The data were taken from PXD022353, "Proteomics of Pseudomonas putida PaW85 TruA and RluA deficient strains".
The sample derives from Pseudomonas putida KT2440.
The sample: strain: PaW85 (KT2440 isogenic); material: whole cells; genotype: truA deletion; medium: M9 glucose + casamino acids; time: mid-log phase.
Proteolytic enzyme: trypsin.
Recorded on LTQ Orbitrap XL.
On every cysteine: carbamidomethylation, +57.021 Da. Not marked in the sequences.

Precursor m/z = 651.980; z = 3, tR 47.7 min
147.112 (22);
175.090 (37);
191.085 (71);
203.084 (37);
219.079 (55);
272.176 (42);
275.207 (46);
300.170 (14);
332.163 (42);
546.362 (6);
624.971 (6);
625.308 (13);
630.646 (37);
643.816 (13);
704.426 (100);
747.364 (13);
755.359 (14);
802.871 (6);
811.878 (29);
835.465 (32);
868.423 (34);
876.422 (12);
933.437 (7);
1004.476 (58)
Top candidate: M[+15.9949]ALEGKDDNEMGTTAVKK, high
PTMs: oxidation on M1
Elemental formula: C79H136N22O31S2
Calculated monoisotopic mass: 1952.9183 Da
Bond coverage: 8 of 17
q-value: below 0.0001
Neutral mass: 1952.918 Da
Marked peaks: [(147.11, "y1+"), (275.21, "y2+"), (546.36, "y5+"), (704.43, "y7+"), (835.47, "y8+"), (747.36, "y14++"), (811.88, "y15++"), (868.42, "y16++"), (219.08, "b2+"), (332.16, "b3+"), (802.87, "y15-H2O++"), (191.09, "a2+"), (630.65, "prec-CH4SO+++")]